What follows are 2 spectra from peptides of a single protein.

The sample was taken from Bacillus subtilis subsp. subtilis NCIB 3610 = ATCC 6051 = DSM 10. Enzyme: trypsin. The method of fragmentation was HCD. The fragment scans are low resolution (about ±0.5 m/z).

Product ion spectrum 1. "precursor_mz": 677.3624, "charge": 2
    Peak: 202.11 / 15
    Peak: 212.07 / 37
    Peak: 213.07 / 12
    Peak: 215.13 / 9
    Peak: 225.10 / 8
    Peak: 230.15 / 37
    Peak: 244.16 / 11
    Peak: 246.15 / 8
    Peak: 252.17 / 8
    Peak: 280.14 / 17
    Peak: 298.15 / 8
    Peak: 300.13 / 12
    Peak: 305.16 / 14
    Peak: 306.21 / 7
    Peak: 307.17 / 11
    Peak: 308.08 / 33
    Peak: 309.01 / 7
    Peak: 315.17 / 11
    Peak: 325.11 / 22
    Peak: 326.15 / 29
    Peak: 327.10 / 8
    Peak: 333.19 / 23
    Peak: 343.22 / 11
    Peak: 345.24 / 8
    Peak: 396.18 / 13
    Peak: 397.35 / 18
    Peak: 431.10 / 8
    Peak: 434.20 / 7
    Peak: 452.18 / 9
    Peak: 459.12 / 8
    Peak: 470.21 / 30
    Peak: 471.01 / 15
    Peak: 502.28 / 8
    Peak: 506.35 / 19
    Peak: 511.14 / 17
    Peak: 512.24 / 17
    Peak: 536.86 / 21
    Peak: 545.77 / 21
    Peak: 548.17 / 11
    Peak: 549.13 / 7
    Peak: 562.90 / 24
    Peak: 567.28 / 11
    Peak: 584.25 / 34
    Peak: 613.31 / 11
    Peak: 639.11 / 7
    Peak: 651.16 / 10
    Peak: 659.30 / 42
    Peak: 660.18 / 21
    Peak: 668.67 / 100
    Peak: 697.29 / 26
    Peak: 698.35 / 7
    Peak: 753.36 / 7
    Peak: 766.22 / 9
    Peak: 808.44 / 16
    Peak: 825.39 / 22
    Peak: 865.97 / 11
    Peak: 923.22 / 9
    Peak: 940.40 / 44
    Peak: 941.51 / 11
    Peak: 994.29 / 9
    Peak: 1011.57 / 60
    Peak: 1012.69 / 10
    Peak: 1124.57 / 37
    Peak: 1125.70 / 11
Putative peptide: QTLADQINHSVK (0.99)
Peak labels: 246.15 (y2) | 333.19 (y3) | 470.21 (y4) | 584.25 (y5) | 697.29 (y6) | 825.39 (y7) | 940.40 (y8) | 1011.57 (y9) | 506.35 (y9++) | 1124.57 (y10) | 562.90 (y10++) | 613.31 (y11++) | 230.15 (b2) | 343.22 (b3) | 452.18 (y4-H2O) | 567.28 (y5-NH3) | 212.07 (b2-H2O) | 325.11 (b3-H2O) | 326.15 (b3-NH3) | 396.18 (b4-H2O) | 512.24 (b5-NH3) | 639.11 (b6-H2O) | 753.36 (b7-NH3) | 202.11 (a2) | 315.17 (a3 or y3-H2O) | 668.67 (p-H2O++) | 698.35 (y6 13C) | 941.51 (y8 13C) | 1012.69 (y9 13C) | 1125.70 (y10 13C)

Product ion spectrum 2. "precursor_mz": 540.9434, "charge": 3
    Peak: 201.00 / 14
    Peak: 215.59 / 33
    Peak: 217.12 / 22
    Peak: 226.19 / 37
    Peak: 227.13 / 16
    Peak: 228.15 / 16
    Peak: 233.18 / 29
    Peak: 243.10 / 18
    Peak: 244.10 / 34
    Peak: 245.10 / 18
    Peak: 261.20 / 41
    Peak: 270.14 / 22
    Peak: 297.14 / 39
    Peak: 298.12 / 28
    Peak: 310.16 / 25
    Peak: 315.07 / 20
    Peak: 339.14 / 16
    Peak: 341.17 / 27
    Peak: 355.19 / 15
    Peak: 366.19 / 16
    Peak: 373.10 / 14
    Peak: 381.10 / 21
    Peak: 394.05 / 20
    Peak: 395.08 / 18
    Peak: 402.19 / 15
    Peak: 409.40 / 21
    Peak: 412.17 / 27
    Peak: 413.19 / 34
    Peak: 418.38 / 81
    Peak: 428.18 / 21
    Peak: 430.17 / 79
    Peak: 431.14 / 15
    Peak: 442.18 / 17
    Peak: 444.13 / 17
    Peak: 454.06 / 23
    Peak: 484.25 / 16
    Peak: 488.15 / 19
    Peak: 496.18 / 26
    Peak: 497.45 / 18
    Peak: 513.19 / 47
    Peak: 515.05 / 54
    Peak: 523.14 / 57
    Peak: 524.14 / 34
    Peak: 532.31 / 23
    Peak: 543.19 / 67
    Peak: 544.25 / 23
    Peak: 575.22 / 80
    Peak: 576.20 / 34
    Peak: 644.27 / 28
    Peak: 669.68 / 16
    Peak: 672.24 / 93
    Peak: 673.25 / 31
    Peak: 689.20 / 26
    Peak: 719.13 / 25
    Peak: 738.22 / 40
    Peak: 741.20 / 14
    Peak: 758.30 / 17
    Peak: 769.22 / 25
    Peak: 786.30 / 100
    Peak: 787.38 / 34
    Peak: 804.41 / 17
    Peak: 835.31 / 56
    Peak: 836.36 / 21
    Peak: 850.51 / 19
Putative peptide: RLC(+57.02)LENPYSNLNK (0.99)
Peak labels: 261.20 (y2) | 488.15 (y4) | 575.22 (y5) | 835.31 (y7) | 418.38 (y7++) | 270.14 (b2) | 430.17 (b3) | 215.59 (b3++) | 543.19 (b4) | 672.24 (b5) | 786.30 (b6) | 442.18 (b7++) | 243.10 (y2-H2O) | 412.17 (b3-H2O) | 402.19 (a3) | 644.27 (a5) | 738.22 (y6 or b12++) | 431.14 (b3 13C) | 544.25 (b4 13C) | 576.20 (y5 13C) | 673.25 (b5 13C) | 787.38 (b6 13C) | 836.36 (y7 13C)

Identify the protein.
Polyketide biosynthesis malonyl CoA-acyl carrier protein transacylase PksC (pksC, O34825).

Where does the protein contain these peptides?
RLCLENPYSNLNK (41-53), QTLADQINHSVK (236-247).

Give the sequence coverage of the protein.
The covered part amounts to 25 of 288 residues (9%).